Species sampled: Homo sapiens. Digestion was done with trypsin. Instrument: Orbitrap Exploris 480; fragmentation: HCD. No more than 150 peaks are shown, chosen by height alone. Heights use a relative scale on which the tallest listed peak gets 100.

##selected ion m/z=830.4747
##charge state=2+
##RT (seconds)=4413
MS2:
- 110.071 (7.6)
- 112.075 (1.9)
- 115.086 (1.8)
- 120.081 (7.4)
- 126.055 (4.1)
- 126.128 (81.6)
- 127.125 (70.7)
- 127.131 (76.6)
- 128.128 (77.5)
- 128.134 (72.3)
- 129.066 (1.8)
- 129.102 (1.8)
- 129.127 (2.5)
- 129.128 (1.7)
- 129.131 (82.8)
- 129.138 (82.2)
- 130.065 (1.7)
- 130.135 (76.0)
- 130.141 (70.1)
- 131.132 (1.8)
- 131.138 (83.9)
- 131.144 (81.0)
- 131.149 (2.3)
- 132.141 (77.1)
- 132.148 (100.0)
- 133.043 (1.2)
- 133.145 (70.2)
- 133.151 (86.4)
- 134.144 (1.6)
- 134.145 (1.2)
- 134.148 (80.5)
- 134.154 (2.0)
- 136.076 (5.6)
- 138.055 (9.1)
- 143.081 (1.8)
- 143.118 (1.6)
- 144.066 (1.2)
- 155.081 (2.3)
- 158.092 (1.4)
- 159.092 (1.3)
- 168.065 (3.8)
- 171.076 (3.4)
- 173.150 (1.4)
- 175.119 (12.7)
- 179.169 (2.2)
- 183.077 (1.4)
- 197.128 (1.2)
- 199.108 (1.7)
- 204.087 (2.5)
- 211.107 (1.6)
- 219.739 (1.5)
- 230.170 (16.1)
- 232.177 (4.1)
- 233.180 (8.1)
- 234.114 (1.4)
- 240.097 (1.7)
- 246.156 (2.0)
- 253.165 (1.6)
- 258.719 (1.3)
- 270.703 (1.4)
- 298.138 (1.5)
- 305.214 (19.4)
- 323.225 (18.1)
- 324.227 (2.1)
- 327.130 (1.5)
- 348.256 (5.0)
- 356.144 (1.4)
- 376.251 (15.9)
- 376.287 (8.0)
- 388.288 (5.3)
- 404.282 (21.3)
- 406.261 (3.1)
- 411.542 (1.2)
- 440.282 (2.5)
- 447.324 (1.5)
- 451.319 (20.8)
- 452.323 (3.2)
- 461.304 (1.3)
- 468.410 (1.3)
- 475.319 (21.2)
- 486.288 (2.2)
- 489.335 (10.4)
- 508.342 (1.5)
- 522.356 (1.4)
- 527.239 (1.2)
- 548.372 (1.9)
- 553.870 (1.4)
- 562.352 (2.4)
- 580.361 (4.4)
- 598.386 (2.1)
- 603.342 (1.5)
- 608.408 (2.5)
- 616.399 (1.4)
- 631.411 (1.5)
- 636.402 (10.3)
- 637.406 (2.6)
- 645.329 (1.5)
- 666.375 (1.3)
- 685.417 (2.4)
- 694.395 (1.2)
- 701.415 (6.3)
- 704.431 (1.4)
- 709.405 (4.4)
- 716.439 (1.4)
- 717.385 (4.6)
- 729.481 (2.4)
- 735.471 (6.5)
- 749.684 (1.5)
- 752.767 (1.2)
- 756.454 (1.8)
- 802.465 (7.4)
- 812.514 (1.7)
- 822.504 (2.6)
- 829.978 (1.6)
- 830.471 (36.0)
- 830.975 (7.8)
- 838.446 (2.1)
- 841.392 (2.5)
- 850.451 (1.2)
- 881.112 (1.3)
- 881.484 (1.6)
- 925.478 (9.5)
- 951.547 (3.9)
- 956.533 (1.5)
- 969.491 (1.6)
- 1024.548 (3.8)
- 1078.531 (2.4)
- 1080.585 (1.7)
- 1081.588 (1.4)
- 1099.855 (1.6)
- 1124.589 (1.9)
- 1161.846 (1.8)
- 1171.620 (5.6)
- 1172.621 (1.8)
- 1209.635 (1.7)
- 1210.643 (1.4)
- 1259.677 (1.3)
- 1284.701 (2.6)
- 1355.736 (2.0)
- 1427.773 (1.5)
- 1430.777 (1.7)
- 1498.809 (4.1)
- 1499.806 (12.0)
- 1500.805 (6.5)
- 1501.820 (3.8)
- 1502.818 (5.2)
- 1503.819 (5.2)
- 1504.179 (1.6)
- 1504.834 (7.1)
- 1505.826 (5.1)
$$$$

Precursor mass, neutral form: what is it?
Result 1658.935 Da; calc: (m/z − 1.00728) × 2.

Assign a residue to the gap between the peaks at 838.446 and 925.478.
The match is serine (S): gap 87.032, residue mass 87.032.

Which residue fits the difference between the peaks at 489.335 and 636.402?
Delta = 147.067; match: phenylalanine (F) (residue mass 147.068).

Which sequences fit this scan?
[TMTpro]-ALFVSEEEK[TMTpro]
Estimated confidence: 99%

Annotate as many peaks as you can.
| m/z | ion |
|---|---|
| 120.081 | imm F |
| 126.128 | reporter |
| 127.125 | reporter |
| 127.131 | reporter |
| 128.128 | reporter |
| 128.134 | reporter |
| 129.127 | reporter |
| 129.128 | reporter |
| 129.131 | reporter |
| 129.138 | reporter |
| 130.135 | reporter |
| 130.141 | reporter |
| 131.132 | reporter |
| 131.138 | reporter |
| 131.144 | reporter |
| 131.149 | reporter |
| 132.141 | reporter |
| 132.148 | reporter |
| 133.145 | reporter |
| 133.151 | reporter |
| 134.144 | reporter |
| 134.145 | reporter |
| 134.148 | reporter |
| 134.154 | reporter |
| 305.214 | whole tag |
| 348.256 | a(1) |
| 376.251 | b(1) |
| 451.319 | y(1) |
| 452.323 | y(1) iso1 |
| 489.335 | b(2) |
| 562.352 | y(2)-H2O |
| 580.361 | y(2) |
| 608.408 | a(3) |
| 636.402 | b(3) |
| 637.406 | b(3) iso1 |
| 709.405 | y(3) |
| 735.471 | b(4) |
| 822.504 | b(5) |
| 830.471 | prec++ |
| 830.975 | prec++ iso1 |
| 838.446 | y(4) |
| 925.478 | y(5) |
| 951.547 | b(6) |
| 1024.548 | y(6) |
| 1080.585 | b(7) |
| 1081.588 | b(7) iso1 |
| 1171.620 | y(7) |
| 1172.621 | y(7) iso1 |
| 1209.635 | b(8) |
| 1210.643 | b(8) iso1 |
| 1284.701 | y(8) |

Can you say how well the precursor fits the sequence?
Error -1.7 ppm vs. calculated m/z 830.4761.

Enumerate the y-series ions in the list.
y1, y2, y3, y4, y5, y6, y7 and y8.

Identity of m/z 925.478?
m/z 925.478 is identified as y(5), representing the last 5 residues (SEEEK), charge 1+.

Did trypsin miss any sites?
Count: 0.